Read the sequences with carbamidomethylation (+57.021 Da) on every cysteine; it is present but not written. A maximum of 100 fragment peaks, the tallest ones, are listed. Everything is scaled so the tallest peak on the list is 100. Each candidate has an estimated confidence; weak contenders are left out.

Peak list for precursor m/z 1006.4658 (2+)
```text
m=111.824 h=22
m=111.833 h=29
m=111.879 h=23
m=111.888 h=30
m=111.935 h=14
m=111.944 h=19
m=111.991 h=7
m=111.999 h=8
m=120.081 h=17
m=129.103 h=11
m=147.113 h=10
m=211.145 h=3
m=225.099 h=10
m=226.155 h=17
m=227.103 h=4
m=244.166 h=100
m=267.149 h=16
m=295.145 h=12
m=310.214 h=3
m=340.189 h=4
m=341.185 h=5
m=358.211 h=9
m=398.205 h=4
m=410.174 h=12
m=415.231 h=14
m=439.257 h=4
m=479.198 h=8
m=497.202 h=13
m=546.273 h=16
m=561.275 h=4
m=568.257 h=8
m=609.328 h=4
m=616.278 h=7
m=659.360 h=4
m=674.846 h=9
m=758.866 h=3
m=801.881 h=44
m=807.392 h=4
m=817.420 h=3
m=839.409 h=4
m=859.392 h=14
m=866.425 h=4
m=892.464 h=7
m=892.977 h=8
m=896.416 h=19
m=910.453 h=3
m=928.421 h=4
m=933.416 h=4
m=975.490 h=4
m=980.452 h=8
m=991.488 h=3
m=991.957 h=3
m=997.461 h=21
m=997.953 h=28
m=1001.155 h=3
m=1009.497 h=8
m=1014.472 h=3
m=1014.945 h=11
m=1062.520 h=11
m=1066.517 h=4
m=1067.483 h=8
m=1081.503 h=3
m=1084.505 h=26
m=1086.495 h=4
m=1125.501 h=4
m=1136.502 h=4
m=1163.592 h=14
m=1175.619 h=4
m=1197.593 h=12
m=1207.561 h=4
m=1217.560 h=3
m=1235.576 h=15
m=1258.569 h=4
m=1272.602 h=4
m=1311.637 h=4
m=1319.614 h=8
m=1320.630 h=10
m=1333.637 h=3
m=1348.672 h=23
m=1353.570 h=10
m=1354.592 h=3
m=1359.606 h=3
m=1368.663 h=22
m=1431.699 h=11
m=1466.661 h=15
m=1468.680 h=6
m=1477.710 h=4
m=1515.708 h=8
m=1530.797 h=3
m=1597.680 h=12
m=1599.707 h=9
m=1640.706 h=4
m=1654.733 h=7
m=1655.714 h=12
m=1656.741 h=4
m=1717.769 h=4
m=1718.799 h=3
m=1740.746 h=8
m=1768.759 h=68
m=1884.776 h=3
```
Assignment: unidentified

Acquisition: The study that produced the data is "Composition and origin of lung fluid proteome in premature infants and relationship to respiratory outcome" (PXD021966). Biological source: Homo sapiens. Protease used: trypsin. The instrument in this experiment was Q Exactive; ions were fragmented by HCD.